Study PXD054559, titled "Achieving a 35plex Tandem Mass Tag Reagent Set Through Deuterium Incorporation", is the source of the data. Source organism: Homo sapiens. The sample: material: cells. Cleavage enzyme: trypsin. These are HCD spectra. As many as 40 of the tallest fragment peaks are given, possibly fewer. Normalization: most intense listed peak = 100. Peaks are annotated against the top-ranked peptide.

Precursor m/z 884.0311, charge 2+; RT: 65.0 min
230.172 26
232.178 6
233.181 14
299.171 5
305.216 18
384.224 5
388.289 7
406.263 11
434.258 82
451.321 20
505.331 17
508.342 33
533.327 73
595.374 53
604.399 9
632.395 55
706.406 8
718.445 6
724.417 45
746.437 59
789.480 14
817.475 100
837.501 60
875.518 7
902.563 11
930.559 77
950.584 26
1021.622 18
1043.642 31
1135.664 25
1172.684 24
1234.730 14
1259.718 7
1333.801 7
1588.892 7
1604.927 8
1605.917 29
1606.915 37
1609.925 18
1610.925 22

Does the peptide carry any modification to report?
Yes: a TMTpro tag on the N-terminus and a TMTpro tag on K11.

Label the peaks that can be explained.
int(NAI) 299.171
tag ion 305.216
int(VVNA) 384.224
a1 406.263
b1 434.258
y1 451.321
a2 505.331
y2 508.342
b2 533.327
y3 595.374
a3 604.399
b3 632.395
y4-H2O 706.406
a4 718.445
y4 724.417
b4 746.437
a5 789.480
b5 817.475
y5 837.501
parent-NH3++ 875.518
a6 902.563
b6 930.559
y6 950.584
y7 1021.622
b7 1043.642
y8 1135.664
b8 1172.684
y9 1234.730
b9 1259.718
y10 1333.801

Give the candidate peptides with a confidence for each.
- (+304.21)-EVVNAIIESGK(+304.21), probability 0.99

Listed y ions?
y1, y2, y3, y4, y5, y6, y7, y8, y9 and y10.